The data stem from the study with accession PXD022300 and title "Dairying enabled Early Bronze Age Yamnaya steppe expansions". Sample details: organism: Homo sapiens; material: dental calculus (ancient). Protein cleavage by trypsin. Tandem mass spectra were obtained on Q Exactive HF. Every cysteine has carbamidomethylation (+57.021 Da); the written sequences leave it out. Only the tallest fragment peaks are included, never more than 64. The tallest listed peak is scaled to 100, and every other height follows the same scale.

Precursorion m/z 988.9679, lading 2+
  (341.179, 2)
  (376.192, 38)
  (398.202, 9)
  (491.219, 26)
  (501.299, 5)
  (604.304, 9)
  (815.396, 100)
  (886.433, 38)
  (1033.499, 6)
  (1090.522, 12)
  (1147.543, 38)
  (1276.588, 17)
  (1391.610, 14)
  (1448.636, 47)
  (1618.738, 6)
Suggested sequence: GLSTGLGDEGGFAPNLDSNR
Reliability: high
Mods: none
Calculated monoisotopic mass: 1975.9235 Da
Explained intensity: 99%
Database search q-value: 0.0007
Precursor neutral mass: 1975.921 Da
Stretches of unproven order: G1-T4, G5-L6, P14-N15, S18-R20
Assignments: y3 at 376.192; y4 at 491.219; y5 at 604.304; y7 at 815.396; y8 at 886.433; y9 at 1033.499; y10 at 1090.522; y11 at 1147.543; y12 at 1276.588; y13 at 1391.610; y14 at 1448.636; y16 at 1618.738; b4-H2O at 341.179; b5-H2O at 398.202